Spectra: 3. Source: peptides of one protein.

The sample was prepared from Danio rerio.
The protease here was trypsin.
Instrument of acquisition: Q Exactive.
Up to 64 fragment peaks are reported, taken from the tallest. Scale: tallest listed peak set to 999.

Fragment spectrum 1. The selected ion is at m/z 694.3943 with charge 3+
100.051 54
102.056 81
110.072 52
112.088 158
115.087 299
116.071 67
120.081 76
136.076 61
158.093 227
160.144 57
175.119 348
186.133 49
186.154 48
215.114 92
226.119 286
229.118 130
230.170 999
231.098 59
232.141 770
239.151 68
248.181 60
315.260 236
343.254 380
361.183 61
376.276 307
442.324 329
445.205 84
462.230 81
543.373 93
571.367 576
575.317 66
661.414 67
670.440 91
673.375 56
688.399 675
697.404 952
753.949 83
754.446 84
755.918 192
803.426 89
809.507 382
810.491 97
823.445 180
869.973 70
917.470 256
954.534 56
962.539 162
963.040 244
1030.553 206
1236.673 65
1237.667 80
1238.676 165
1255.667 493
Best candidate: [+229.1629]-LVEVRPQINDLLTEGR, 90%
Fragment ions:
102.056,imm(E)
112.088,imm(R-NH3)
158.093,y_1-NH3
175.119,y_1
215.114,y_2-NH3
226.119,int PQ
229.118,int VE
230.170,tag ion
231.098,int TE
232.141,y_2
315.260,a_1
343.254,b_1
361.183,y_3
442.324,b_2
445.205,y_4-NH3
462.230,y_4
543.373,a_3
571.367,b_3
575.317,y_5
670.440,b_4
688.399,y_6
697.404,b_10(2+)
753.949,b_11(2+)
754.446,b_11(2+)+i
755.918,y_13(2+)
803.426,y_7
809.507,b_5-NH3
810.491,b_12(2+)
869.973,y_15(2+)
917.470,y_8
1030.553,y_9
1255.667,y_11

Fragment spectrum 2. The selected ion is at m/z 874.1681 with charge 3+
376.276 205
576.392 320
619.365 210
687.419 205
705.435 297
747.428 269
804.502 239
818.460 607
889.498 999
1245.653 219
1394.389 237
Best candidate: [+229.1629]-FLEQAAIENLPTFLVELSK[+229.1629], 99%
Fragment ions:
376.276,y_1
576.392,y_3
619.365,b_3
687.419,y_4-H2O
705.435,y_4
747.428,b_4
804.502,y_5
818.460,b_5
889.498,b_6

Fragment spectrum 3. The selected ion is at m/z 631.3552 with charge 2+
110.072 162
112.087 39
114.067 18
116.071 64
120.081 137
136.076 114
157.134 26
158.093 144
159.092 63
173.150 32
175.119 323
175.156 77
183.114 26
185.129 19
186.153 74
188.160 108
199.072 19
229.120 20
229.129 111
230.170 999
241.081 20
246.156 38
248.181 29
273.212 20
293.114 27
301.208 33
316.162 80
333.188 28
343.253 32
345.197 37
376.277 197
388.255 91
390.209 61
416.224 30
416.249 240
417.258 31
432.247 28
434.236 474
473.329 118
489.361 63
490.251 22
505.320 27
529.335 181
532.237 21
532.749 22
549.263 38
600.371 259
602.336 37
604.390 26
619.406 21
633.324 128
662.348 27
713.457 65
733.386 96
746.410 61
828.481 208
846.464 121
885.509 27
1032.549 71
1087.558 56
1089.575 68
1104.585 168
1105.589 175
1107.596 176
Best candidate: [+229.1629]-WLAIDTSAR, 99%
Fragment ions:
112.087,imm(R-NH3)
157.134,int LA-CO
158.093,y_1-NH3
159.092,imm(W)
175.119,y_1
185.129,int LA
229.120,int ID
229.129,y_2-NH3
230.170,tag ion
246.156,y_2
316.162,y_3-NH3
333.188,y_3
388.255,a_1
416.224,y_4-H2O
416.249,b_1
434.236,y_4
529.335,b_2
532.237,y_5-NH3
549.263,y_5
600.371,b_3
662.348,y_6
713.457,b_4
733.386,y_7
828.481,b_5
846.464,y_8

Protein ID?
Importin subunit beta-1 (kpnb1, A0A0R4IMZ8).

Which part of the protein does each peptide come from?
FLEQAAIENLPTFLVELSK (24-42), WLAIDTSAR (80-88), LVEVRPQINDLLTEGR (836-851).

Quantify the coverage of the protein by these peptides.
Coverage by residue: 44 of 876 (5%).